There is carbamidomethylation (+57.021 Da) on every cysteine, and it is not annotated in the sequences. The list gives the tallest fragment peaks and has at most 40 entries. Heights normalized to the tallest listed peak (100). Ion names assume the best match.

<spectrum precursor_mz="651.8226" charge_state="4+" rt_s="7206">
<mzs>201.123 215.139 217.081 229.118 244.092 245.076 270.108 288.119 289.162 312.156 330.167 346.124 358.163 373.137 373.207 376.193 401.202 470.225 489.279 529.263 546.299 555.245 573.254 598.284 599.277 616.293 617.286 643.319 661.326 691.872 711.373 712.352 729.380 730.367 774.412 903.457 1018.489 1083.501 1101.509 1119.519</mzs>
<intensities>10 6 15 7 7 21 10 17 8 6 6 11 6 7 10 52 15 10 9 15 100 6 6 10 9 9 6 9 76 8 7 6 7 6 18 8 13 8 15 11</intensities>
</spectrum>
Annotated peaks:
201.123  int(SI)
215.139  int(LT)
217.081  int(TD)
229.118  int(DL)
244.092  int(QD)
245.076  int(DE)
270.108  b3-H2O
288.119  b3
289.162  y2
312.156  int(TDL-H2O)
330.167  int(TDL)
346.124  int(TDE)
358.163  int(DEI)
373.137  int(QDE)
373.207  a4
376.193  y3
401.202  b4
489.279  y4
529.263  b5
546.299  y5
598.284  b6-H2O
616.293  b6
643.319  y6-H2O
661.326  y6
711.373  b7-H2O
712.352  b7-NH3
729.380  b7
774.412  y7
903.457  y8
1018.489  y9
1083.501  b10-H2O
1101.509  b10
1119.519  y10
Sequences that fit:
1. ATDLQSIQDEISALTDEIDGISNR (near certain)
Modifications: none | Precursor mass error: +1.9 ppm | Matched intensity: 91% | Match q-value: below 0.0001 | Protein match: Flagellin (hag, P02968) | Position in protein: 106-129 | Species: Bacillus subtilis | Precursor neutral mass: 2603.261 Da

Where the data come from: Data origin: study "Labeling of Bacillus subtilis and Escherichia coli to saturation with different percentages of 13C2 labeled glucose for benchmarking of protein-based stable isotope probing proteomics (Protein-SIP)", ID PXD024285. Organisms in this study: Escherichia coli and Bacillus subtilis subsp. subtilis 6051-HGW. The sample: strain: ATCC 6051; material: cells; medium: Bacillus minimal medium with glucose; treatment: glucose-2-13C labeling; dose: 0% 13C2 glucose (natural abundance). The sample was digested using trypsin. Instrument = Q Exactive Plus; fragmentation = HCD.